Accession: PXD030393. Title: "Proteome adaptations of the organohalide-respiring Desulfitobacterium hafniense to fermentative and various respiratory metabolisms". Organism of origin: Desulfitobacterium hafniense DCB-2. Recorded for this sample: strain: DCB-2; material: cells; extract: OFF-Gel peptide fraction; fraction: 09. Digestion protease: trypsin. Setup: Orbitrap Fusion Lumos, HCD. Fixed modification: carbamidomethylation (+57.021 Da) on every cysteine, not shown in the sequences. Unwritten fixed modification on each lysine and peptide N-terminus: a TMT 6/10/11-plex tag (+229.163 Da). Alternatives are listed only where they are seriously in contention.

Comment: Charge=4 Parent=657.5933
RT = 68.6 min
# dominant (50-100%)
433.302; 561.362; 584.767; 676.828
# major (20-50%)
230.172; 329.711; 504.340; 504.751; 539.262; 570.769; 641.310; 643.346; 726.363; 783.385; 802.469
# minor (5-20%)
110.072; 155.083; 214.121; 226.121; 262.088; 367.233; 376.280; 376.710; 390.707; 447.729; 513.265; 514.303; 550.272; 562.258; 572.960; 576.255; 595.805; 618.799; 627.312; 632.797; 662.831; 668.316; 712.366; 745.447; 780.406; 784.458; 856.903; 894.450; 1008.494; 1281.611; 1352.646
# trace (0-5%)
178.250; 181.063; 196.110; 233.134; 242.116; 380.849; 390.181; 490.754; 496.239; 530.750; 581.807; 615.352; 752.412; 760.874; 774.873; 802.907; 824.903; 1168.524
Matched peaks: {"110.072": "Imm-H", "155.083": "int PG", "214.121": "int VN", "226.121": "int PGA", "230.172": "cleaved tag", "242.116": "int GSP", "262.088": "int NM(ox)", "329.711": "y5²⁺", "367.233": "b1", "376.280": "y1", "390.181": "b7³⁺", "390.707": "b4²⁺", "433.302": "y2", "447.729": "b5²⁺", "496.239": "b6-NH3²⁺", "504.340": "y3", "504.751": "b6²⁺", "514.303": "b2", "561.362": "y4", "576.255": "b7-NH3²⁺", "584.767": "b7²⁺", "615.352": "a3", "632.797": "b8-NH3²⁺", "641.310": "b8²⁺", "643.346": "b3", "668.316": "b9-NH3²⁺", "676.828": "b9²⁺", "726.363": "b10²⁺", "745.447": "y6", "752.412": "a4", "774.873": "b11-NH3²⁺", "780.406": "b4", "783.385": "b11²⁺", "784.458": "y7-H2O", "802.469": "y7", "856.903": "b12²⁺", "894.450": "b5", "1008.494": "b6", "1168.524": "b7", "1281.611": "b8", "1352.646": "b9"}
Top hit: HFEHNNCLAVNM(ox)IGSPGAGK
Probability correct: 99%
Mods: oxidation on M12
Calculated mass: 2626.3150 Da
Mass error: +11.1 ppm
Matched intensity: 81%
Bonds covered: 19 of 19
Source protein: Hydrogenase accessory protein HypB (Dhaf_4943, B8G0K0)
Protein's organism: Desulfitobacterium hafniense
Observed mass: 2626.344 Da
Order not shown by the fragments: none